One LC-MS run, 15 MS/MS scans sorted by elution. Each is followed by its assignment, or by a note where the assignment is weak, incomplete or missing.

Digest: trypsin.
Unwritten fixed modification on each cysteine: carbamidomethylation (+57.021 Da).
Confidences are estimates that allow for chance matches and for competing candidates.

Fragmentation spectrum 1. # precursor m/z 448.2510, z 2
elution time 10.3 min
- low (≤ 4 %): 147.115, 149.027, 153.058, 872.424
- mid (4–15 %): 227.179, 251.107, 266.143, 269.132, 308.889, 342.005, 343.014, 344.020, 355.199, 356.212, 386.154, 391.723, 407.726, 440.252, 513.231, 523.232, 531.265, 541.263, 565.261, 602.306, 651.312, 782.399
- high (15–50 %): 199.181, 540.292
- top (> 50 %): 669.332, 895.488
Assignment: IIEGGAAHK
How sure: fairly confident
Chemical formula: C39H66N12O12 | Cleavages seen: 5 of 8 | Neutral mass: 894.487 Da
Peak identities:
147.115	y1
199.181	a2
227.179	b2
355.199	y3
356.212	b3
391.723	y8(2+)
540.292	y6
651.312	y7-H2O
669.332	y7
782.399	y8

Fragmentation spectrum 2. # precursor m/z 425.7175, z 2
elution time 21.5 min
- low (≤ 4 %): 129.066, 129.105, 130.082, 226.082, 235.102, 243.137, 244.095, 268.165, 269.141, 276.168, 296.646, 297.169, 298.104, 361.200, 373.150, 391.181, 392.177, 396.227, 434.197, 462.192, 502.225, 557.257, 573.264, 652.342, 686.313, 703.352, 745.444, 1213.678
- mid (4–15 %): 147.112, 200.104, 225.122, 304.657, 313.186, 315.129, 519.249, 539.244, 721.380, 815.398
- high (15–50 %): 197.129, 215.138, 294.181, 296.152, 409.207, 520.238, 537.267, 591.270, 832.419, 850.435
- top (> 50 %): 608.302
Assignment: EIAQDFK
How sure: fairly confident
Chemical formula: C38H59N9O13 | Cleavages seen: 6 of 6 | Neutral mass: 849.420 Da
Peak identities:
129.105	y1-H2O
147.112	y1
200.104	internal AQ
215.138	a2
225.122	b2-H2O
243.137	b2
244.095	internal QD
269.141	y4(2+)
276.168	y2-H2O
294.181	y2
304.657	y5(2+)
313.186	internal IAQ
315.129	internal AQD
361.200	y6(2+)
392.177	y3-NH3
409.207	y3
462.192	internal AQDF
519.249	y4-H2O
520.238	y4-NH3
537.267	y4
539.244	b5-H2O
557.257	b5
591.270	y5-NH3
608.302	y5
686.313	b6-H2O
721.380	y6
850.435	precursor

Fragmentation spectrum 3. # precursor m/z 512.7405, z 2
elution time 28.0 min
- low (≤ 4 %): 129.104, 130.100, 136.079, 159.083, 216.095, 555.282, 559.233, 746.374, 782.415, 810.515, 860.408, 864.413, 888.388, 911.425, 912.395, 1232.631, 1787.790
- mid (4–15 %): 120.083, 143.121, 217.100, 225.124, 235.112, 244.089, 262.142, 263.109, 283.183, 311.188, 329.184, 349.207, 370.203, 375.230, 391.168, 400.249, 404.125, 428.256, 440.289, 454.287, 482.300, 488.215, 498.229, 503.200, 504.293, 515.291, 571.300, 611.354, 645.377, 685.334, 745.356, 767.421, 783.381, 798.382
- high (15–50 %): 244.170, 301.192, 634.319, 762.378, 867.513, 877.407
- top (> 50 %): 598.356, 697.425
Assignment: FDQCVLDK
How sure: fairly confident
Chemical formula: C44H69N11O15S | Cleavages seen: 5 of 7 | Neutral mass: 1023.466 Da
Peak identities:
120.083	imm F
129.104	y1-H2O
235.112	a2
262.142	y2
263.109	b2
375.230	y3
391.168	b3
404.125	internal DQC
488.215	internal CVLD
503.200	internal DQCV
634.319	y5
745.356	b6-H2O
762.378	y6
860.408	y7-NH3
877.407	y7

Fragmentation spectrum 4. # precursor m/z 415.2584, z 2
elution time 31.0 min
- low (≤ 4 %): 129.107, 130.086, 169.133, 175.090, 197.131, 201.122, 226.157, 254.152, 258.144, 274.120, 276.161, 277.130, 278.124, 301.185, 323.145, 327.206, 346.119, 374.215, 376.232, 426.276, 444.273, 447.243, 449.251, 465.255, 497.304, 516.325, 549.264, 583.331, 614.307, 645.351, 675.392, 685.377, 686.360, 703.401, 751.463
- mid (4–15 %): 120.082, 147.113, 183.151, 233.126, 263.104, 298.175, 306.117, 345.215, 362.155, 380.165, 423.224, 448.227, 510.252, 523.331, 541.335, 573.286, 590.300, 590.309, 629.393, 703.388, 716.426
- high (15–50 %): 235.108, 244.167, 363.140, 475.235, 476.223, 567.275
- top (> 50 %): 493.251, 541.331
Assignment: ISPKKEK
How sure: fairly confident
Next best: ISIGNVVK (doubtful)
Chemical formula: C37H68N10O11 | Cleavages seen: 6 of 6 | Neutral mass: 828.502 Da
Peak identities, assuming the first:
130.086	y1-NH3
147.113	y1
201.122	b2
258.144	y2-H2O
276.161	y2
298.175	b3
426.276	b4
629.393	y5
716.426	y6

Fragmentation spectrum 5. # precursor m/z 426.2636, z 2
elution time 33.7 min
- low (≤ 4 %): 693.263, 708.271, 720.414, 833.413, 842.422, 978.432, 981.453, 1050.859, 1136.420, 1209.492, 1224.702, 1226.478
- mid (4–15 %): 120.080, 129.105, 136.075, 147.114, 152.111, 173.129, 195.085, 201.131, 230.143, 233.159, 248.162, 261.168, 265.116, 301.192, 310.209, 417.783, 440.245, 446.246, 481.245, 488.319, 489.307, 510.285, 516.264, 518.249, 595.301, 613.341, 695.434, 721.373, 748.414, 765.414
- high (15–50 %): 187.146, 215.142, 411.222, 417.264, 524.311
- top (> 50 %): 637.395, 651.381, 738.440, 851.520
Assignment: LTILYTK
How sure: fairly confident
Chemical formula: C41H70N8O11 | Cleavages seen: 6 of 6 | Neutral mass: 850.513 Da
Peak identities:
129.105	y1-H2O
136.075	imm Y
147.114	y1
187.146	a2
215.142	b2
248.162	y2
265.116	internal YT
310.209	b3-H2O
411.222	y3
417.264	precursor-H2O(2+)
524.311	y4
637.395	y5
738.440	y6
851.520	precursor

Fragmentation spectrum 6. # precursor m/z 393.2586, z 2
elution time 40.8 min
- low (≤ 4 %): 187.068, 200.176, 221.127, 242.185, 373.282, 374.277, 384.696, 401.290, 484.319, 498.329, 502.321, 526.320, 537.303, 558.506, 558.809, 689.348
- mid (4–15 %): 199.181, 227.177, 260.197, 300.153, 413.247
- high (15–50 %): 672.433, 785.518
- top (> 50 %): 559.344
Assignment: LLGELLK
How sure: fairly confident
Chemical formula: C37H68N8O10 | Cleavages seen: 5 of 6 | Neutral mass: 784.503 Da
Peak identities:
187.068	internal GE
199.181	a2
227.177	b2
242.185	y2-H2O
260.197	y2
300.153	internal LGE
373.282	y3
413.247	b4
484.319	y4-H2O
498.329	a5
502.321	y4
526.320	b5
559.344	y5
672.433	y6
785.518	precursor

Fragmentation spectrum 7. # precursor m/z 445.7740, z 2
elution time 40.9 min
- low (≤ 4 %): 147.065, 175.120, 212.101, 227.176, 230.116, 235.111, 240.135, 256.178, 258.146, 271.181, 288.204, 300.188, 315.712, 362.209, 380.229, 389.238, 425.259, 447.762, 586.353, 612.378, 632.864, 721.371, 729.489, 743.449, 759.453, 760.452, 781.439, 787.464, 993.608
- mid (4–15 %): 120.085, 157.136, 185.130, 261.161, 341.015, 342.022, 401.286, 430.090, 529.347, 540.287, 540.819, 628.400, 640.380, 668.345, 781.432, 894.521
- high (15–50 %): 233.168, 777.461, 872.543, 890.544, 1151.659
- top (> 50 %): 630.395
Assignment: LFTQILR
How sure: fairly confident
Chemical formula: C42H71N11O10 | Cleavages seen: 6 of 6 | Neutral mass: 889.533 Da
Peak identities:
175.120	y1
212.101	internal TQ-H2O
227.176	internal IL
230.116	internal TQ
233.168	a2
261.161	b2
271.181	y2-NH3
288.204	y2
362.209	b3
380.229	y6-H2O(2+)
389.238	y6(2+)
401.286	y3
529.347	y4
612.378	y5-H2O
630.395	y5
759.453	y6-H2O
777.461	y6
890.544	precursor

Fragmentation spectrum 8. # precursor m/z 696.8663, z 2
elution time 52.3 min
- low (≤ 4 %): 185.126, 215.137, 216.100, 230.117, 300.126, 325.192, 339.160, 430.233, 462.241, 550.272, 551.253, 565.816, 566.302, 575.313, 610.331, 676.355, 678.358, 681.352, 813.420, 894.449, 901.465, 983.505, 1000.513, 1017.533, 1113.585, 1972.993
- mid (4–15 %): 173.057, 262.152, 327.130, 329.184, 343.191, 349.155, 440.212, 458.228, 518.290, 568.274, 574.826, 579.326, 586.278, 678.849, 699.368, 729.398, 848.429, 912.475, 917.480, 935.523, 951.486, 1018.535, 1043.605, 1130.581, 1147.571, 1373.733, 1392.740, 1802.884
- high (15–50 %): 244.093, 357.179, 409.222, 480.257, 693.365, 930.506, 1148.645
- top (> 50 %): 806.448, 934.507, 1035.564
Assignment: no confident match
Neutral mass: 1391.718 Da

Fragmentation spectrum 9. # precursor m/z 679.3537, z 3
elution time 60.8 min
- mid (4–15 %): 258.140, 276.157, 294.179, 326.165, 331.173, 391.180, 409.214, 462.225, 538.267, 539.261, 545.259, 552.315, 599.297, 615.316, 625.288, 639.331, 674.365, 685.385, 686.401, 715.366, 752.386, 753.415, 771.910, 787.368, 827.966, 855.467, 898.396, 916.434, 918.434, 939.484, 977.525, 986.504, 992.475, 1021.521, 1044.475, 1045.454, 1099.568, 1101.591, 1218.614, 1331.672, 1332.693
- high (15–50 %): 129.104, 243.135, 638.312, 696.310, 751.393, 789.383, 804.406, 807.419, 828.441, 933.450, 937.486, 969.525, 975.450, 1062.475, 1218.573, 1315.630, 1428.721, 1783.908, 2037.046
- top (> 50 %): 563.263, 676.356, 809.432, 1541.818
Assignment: not identified
Neutral mass: 2035.039 Da

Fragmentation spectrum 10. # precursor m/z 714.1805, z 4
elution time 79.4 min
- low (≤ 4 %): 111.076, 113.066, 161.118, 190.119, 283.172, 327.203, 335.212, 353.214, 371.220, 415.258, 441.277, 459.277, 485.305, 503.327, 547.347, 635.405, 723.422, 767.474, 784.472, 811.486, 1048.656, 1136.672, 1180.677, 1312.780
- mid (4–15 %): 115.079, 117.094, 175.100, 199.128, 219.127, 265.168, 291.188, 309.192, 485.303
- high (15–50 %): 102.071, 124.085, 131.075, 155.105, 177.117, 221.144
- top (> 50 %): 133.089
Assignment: no confident match
Neutral mass: 2852.693 Da

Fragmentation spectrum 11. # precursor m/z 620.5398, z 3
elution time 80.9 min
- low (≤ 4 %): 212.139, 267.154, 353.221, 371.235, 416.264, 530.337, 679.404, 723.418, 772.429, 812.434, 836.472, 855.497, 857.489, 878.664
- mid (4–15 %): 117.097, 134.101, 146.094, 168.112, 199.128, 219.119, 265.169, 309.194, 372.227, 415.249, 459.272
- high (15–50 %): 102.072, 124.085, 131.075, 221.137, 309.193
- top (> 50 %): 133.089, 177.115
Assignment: unidentified
Neutral mass: 1858.598 Da

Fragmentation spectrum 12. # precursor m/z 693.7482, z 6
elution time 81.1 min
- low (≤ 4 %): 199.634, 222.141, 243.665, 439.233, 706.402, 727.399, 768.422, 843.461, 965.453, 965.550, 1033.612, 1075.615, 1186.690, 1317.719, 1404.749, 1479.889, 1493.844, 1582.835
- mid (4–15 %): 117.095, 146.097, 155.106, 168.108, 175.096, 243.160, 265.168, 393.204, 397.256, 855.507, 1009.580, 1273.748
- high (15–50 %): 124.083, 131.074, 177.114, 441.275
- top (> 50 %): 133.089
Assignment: not identified
Neutral mass: 4156.446 Da

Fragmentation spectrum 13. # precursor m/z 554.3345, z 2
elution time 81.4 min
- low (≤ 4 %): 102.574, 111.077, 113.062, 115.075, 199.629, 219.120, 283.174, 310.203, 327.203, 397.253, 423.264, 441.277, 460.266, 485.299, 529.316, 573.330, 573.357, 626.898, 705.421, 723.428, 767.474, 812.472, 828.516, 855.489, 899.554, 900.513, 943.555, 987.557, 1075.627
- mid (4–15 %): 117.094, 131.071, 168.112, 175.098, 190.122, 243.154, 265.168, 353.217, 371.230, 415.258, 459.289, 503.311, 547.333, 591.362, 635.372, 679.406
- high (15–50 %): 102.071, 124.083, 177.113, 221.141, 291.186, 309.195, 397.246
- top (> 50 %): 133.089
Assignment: not identified
Neutral mass: 1106.654 Da

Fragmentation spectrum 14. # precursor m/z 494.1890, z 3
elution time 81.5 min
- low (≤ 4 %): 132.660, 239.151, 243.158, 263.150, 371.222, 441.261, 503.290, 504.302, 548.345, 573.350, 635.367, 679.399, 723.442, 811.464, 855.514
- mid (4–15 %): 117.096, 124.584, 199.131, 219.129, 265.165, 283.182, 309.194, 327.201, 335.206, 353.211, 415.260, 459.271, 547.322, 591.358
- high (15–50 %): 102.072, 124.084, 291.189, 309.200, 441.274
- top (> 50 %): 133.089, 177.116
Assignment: no peptide assigned
Neutral mass: 1479.545 Da

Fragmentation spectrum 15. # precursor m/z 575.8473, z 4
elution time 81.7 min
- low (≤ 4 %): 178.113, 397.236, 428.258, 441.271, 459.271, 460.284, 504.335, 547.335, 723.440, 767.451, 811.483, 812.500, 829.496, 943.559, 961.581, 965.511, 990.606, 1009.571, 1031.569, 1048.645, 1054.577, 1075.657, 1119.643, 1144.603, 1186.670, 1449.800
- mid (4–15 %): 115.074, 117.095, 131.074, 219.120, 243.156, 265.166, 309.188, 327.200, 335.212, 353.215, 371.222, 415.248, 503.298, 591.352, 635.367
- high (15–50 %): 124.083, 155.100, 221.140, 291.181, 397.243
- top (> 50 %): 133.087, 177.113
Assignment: no peptide assigned
Neutral mass: 2299.360 Da